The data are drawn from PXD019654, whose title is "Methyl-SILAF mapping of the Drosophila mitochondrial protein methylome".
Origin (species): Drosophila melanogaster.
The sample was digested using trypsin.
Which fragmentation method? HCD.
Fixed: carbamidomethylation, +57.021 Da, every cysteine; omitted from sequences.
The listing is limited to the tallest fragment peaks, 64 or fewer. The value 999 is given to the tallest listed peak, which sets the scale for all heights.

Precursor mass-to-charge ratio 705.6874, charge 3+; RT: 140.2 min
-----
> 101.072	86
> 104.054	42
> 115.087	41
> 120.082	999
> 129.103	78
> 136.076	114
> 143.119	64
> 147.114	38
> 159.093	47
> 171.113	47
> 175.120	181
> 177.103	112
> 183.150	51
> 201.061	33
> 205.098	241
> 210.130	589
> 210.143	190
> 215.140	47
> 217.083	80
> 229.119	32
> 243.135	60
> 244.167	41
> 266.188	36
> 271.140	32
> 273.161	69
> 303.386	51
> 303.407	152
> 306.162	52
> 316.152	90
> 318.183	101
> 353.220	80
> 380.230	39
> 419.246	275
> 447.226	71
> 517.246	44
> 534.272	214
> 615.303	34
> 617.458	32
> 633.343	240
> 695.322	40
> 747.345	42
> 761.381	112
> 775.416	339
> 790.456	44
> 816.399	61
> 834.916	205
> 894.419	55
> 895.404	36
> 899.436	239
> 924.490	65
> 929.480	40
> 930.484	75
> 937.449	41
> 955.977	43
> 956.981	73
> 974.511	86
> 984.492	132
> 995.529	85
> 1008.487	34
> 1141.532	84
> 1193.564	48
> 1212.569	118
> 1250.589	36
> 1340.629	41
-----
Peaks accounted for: immonium Q = 101.07, immonium M = 104.05, immonium F = 120.08, internal-GL-CO = 143.12, internal-GL = 171.11, y1 = 175.12, a2 = 177.10, b2 = 205.10, internal-LE-CO = 215.14, internal-DL = 229.12, internal-LE = 243.14, internal-AQA = 271.14, y2 = 306.16, b3 = 318.18, y3 = 419.25, b4 = 447.23, y4-NH3 = 517.25, y4 = 534.27, y5 = 633.34, y13++ = 761.38, y7 = 775.42, y14++ = 834.92, y15++ = 899.44, y16++ = 955.98, y9 = 974.51, y17++ = 984.49, b9 = 1141.53, b10 = 1212.57, b11 = 1340.63
Peptide: FGLEFFREDAQAAVDLMR 99%
Mods: none; Chemical formula: C95H143N25O28S; Calculated monoisotopic mass: 2114.0255 Da; Precursor mass error: +7.0 ppm; Backbone bonds with an ion: 13 of 17; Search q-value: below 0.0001; Order taken from the database: F6-D9